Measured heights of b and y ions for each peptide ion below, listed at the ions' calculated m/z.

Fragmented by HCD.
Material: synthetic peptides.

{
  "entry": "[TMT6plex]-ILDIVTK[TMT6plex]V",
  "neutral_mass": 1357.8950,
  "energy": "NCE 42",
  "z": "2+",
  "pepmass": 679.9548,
  "msms": {"343.254": [52, "b1"], "456.338": [17, "b2"], "475.344": [17, "y2"], "571.365": [100, "b3"], "576.392": [39, "y3"], "621.415": [5, "b7(2+)"], "675.460": [23, "y4"], "684.449": [35, "b4"], "783.518": [20, "b5"], "788.544": [20, "y5"], "884.565": [7, "b6"], "903.571": [13, "y6"], "1016.655": [14, "y7"]}
}

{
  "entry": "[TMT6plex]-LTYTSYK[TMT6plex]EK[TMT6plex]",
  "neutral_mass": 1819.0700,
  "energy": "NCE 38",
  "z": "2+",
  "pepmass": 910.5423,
  "msms": {"343.254": [100, "b1"], "376.276": [80, "y1"], "444.302": [73, "b2"], "505.318": [44, "y2"], "556.839": [16, "y5(2+)"], "607.365": [43, "b3"], "658.387": [18, "b7(2+)"], "688.895": [16, "y7(2+)"], "708.413": [33, "b4"], "722.908": [11, "b8(2+)"], "739.419": [33, "y8(2+)"], "795.445": [35, "b5"], "862.576": [40, "y3"], "1025.640": [25, "y4"], "1112.672": [54, "y5"], "1213.719": [44, "y6"], "1315.766": [16, "b7"], "1376.783": [30, "y7"], "1444.809": [16, "b8"], "1477.830": [53, "y8"]}
}

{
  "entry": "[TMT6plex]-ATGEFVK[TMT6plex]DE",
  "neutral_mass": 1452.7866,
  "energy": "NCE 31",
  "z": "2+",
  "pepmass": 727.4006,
  "msms": {"301.207": [23, "b1"], "402.255": [10, "b2"], "459.276": [4, "b3"], "588.319": [15, "b4"], "596.361": [23, "b7(2+)"], "620.345": [15, "y3"], "653.874": [100, "b8(2+)"], "719.414": [10, "y4"], "735.387": [12, "b5"], "834.456": [9, "b6"], "866.482": [13, "y5"], "995.525": [3, "y6"], "1052.546": [8, "y7"], "1153.594": [15, "y8"]}
}

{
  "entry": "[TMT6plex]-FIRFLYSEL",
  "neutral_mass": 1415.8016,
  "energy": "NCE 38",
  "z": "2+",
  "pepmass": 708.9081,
  "msms": {"132.102": [20, "y1"], "261.145": [7, "y2"], "348.177": [8, "y3"], "377.239": [38, "b1"], "397.250": [16, "b4(2+)"], "453.792": [29, "b5(2+)"], "490.323": [20, "b2"], "511.240": [4, "y4"], "535.323": [32, "b6(2+)"], "578.839": [40, "b7(2+)"], "643.361": [100, "b8(2+)"], "646.424": [11, "b3"], "793.492": [4, "b4"], "906.576": [15, "b5"], "927.493": [12, "y7"], "1040.578": [19, "y8"], "1069.640": [13, "b6"], "1156.672": [8, "b7"], "1285.714": [4, "b8"]}
}

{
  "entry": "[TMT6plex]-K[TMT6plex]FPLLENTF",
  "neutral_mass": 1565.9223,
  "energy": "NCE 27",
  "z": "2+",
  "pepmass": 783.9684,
  "msms": {"166.086": [6, "y1"], "267.134": [9, "y2"], "381.177": [4, "y3"], "472.820": [20, "b4(2+)"], "510.219": [2, "y4"], "529.362": [33, "b5(2+)"], "587.428": [14, "b1"], "593.884": [56, "b6(2+)"], "650.905": [75, "b7(2+)"], "701.429": [100, "b8(2+)"], "734.497": [17, "b2"], "833.440": [9, "y7"], "944.633": [7, "b4"], "980.509": [4, "y8"], "1057.717": [11, "b5"], "1186.760": [10, "b6"], "1300.803": [5, "b7"]}
}

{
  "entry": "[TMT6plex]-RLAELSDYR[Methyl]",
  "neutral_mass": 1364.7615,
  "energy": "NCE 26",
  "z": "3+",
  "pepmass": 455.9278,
  "msms": {"189.135": [1, "y1"], "350.221": [4, "b4(2+)"], "352.198": [46, "y2"], "507.793": [100, "b7(2+)"], "554.257": [3, "y4"], "589.324": [1, "b8(2+)"], "667.341": [2, "y5"]}
}

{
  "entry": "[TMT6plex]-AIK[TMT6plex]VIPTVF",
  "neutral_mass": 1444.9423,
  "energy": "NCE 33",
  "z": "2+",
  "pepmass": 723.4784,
  "msms": {"166.086": [1, "y1"], "265.155": [4, "y2"], "301.207": [3, "b1"], "414.291": [2, "b2"], "435.812": [22, "b4(2+)"], "463.255": [15, "y4"], "492.355": [100, "b5(2+)"], "540.881": [3, "b6(2+)"], "576.339": [2, "y5"], "591.405": [36, "b7(2+)"], "640.939": [31, "b8(2+)"], "771.549": [2, "b3"], "870.618": [7, "b4"], "983.702": [15, "b5"]}
}

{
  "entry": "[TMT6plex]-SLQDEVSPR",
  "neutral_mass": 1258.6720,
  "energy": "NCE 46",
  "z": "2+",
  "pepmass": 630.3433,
  "msms": {"175.119": [31, "y1"], "272.172": [37, "y2"], "317.202": [42, "b1"], "359.204": [13, "y3"], "430.286": [32, "b2"], "458.272": [30, "y4"], "558.345": [25, "b3"], "587.315": [47, "y5"], "673.372": [100, "b4"], "702.342": [9, "y6"], "802.414": [58, "b5"], "830.400": [5, "y7"], "901.483": [7, "b6"], "943.484": [5, "y8"], "988.515": [3, "b7"]}
}

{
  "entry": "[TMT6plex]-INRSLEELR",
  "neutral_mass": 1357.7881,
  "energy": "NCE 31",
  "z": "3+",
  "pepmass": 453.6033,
  "msms": {"175.119": [26, "y1"], "288.203": [64, "y2"], "307.203": [15, "b3(2+)"], "343.254": [8, "b1"], "350.719": [2, "b4(2+)"], "407.261": [2, "b5(2+)"], "417.246": [12, "y3"], "457.297": [4, "b2"], "471.782": [24, "b6(2+)"], "508.778": [2, "y8(2+)"], "536.303": [100, "b7(2+)"], "546.288": [21, "y4"], "592.845": [18, "b8(2+)"], "659.372": [9, "y5"], "746.404": [15, "y6"], "942.557": [1, "b6"], "1071.600": [2, "b7"]}
}

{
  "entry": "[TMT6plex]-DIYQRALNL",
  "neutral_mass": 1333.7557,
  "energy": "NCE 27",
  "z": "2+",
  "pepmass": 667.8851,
  "msms": {"246.145": [30, "y2"], "345.197": [62, "b1"], "359.229": [7, "y3"], "439.248": [8, "y7(2+)"], "453.256": [32, "b5(2+)"], "458.281": [36, "b2"], "488.774": [7, "b6(2+)"], "545.316": [32, "b7(2+)"], "586.367": [13, "y5"], "602.338": [100, "b8(2+)"], "621.345": [24, "b3"], "749.403": [12, "b4"], "877.489": [19, "y7"], "990.573": [42, "y8"]}
}

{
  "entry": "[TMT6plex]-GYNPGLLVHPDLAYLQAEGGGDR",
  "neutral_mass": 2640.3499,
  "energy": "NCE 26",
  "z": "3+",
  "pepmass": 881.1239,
  "msms": {"175.119": [10, "y1"], "461.210": [9, "y5"], "564.298": [3, "b3"], "590.837": [100, "b9(2+)"], "639.364": [3, "b10(2+)"], "696.877": [21, "b11(2+)"], "718.372": [4, "b5"], "731.352": [23, "y14(2+)"], "753.419": [16, "b12(2+)"], "788.938": [15, "b13(2+)"], "799.882": [32, "y15(2+)"], "831.456": [16, "b6"], "870.470": [15, "b14(2+)"], "902.433": [11, "y9"], "927.012": [9, "b15(2+)"], "944.540": [18, "b7"], "991.041": [8, "b16(2+)"], "1043.609": [48, "b8"], "1065.496": [10, "y10"], "1091.081": [8, "b18(2+)"], "1136.533": [9, "y11"], "1180.668": [9, "b9"], "1234.126": [4, "b22(2+)"], "1249.617": [9, "y12"], "1461.697": [72, "y14"], "1598.756": [13, "y15"]}
}

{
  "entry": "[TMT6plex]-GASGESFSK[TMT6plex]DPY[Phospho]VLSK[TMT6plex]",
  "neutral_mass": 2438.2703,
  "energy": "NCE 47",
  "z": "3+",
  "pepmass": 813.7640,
  "msms": {"120.081": [20, "imm(F)"], "287.192": [82, "b1"], "358.229": [61, "b2"], "376.276": [97, "y1"], "445.261": [33, "b3"], "463.308": [100, "y2"], "502.282": [30, "b4"], "576.392": [51, "y3"], "631.325": [61, "b5"], "655.361": [10, "b9(2+)"], "675.460": [21, "y4"], "712.875": [41, "b10(2+)"], "718.357": [40, "b6"], "865.425": [18, "b7"], "918.490": [2, "y5"], "952.457": [13, "b8"], "969.505": [17, "y12(2+)"], "1015.543": [20, "y6"]}
}